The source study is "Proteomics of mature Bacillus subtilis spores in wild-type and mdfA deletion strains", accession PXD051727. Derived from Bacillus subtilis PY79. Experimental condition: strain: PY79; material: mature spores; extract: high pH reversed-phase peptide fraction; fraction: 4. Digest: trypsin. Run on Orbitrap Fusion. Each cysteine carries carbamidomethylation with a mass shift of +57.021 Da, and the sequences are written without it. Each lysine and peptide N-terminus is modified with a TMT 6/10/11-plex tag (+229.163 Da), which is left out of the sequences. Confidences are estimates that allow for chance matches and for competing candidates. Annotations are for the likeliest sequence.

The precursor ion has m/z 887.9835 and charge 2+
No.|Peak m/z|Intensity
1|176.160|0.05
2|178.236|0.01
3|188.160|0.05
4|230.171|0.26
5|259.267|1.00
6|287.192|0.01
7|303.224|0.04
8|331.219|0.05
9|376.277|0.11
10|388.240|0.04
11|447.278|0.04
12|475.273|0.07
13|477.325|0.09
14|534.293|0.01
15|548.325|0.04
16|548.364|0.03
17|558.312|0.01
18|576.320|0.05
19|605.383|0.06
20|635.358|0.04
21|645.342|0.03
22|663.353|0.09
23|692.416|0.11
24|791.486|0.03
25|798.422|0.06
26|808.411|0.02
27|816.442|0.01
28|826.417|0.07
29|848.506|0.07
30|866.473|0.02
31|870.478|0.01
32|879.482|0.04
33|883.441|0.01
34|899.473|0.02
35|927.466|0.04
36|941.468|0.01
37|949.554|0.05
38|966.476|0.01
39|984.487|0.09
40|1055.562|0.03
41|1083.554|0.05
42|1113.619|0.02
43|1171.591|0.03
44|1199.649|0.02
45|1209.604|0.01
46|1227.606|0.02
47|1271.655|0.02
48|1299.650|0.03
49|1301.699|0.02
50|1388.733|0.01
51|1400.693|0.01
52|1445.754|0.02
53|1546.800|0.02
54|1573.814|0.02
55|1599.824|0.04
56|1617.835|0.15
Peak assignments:
ion	m/z
y1	376.277
y2	477.325
y3	548.364
y4	605.383
y5	692.416
y6	791.486
y7	848.506
y8	949.554
y10	1199.649
b1	331.219
b2	388.240
b3	475.273
b4	576.320
b5	663.353
b6	826.417
b7	927.466
b8	984.487
b9	1083.554
b11	1227.606
b4-18	558.312
b5-18	645.342
b6-18	808.411
b8-18	966.476
b11-18	1209.604
a1	303.224
a3	447.278
a4	548.325
a5	635.358
a6	798.422
a7	899.473
a9	1055.562
whole tag	230.171
Proposed peptides: {"TGSTSYTGVSGATK": "confident, 99%"}
Chemical formula: C70[13C]8H129N17[15N]2O27
Calculated monoisotopic mass: 1773.9514 Da
Cleavages seen: 13 of 13
Protein: Penicillin-binding protein 1F (pbpF, P38050)